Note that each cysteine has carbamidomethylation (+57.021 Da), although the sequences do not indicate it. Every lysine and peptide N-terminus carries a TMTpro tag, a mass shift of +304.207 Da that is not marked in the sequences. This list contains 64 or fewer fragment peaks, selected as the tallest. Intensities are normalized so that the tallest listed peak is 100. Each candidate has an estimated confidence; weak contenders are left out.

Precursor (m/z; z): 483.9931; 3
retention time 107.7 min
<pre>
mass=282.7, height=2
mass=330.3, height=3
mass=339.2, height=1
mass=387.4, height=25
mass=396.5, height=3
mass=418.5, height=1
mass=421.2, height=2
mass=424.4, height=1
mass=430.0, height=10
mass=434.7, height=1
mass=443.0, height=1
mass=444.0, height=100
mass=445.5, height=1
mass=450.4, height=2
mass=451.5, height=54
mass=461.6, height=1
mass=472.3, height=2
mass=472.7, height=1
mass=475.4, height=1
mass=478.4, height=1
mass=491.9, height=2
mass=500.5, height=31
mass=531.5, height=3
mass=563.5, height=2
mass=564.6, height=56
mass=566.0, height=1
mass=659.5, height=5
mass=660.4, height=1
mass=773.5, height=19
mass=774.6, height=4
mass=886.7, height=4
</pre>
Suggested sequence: LLQNLLK
Confidence: 90%
Other contenders: LLQNLIK (prob. 5%); LLQNILK (prob. 5%)
I/L variants: identical fragment masses.
Modified residues: only the fixed ones | Precursor mass error: -0.1 ppm | Bond coverage: 5 of 6 | Stretches of unproven order: L1-L2
Assignments for the first candidate:
<pre>
mass=282.7, height=2 y2^2
mass=330.3, height=3 unknown
mass=339.2, height=1 unknown
mass=387.4, height=25 b4^2
mass=396.5, height=3 y4^2
mass=418.5, height=1 unknown
mass=421.2, height=2 unknown
mass=424.4, height=1 unknown
mass=430.0, height=10 unknown
mass=434.7, height=1 unknown
mass=443.0, height=1 unknown
mass=444.0, height=100 b5^2
mass=445.5, height=1 unknown
mass=450.4, height=2 unknown
mass=451.5, height=54 y1
mass=461.6, height=1 unknown
mass=472.3, height=2 unknown
mass=472.7, height=1 unknown
mass=475.4, height=1 unknown
mass=478.4, height=1 unknown
mass=491.9, height=2 unknown
mass=500.5, height=31 b6^2
mass=531.5, height=3 b2
mass=563.5, height=2 unknown
mass=564.6, height=56 y2
mass=566.0, height=1 unknown
mass=659.5, height=5 b3
mass=660.4, height=1 b3 isotope
mass=773.5, height=19 b4
mass=774.6, height=4 unknown
mass=886.7, height=4 b5
</pre>

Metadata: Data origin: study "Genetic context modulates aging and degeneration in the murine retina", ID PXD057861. Sample source (organism): Mus musculus. The sample: material: retina; mixed conditions: nine mouse strains at 4, 12 and 18 months, both sexes, plus pooled carrier channel. Enzymatic digestion was performed using trypsin. Acquisition details: instrument Orbitrap Eclipse, fragmentation CID. Low-resolution MS/MS; allow 0.5 m/z on fragment masses.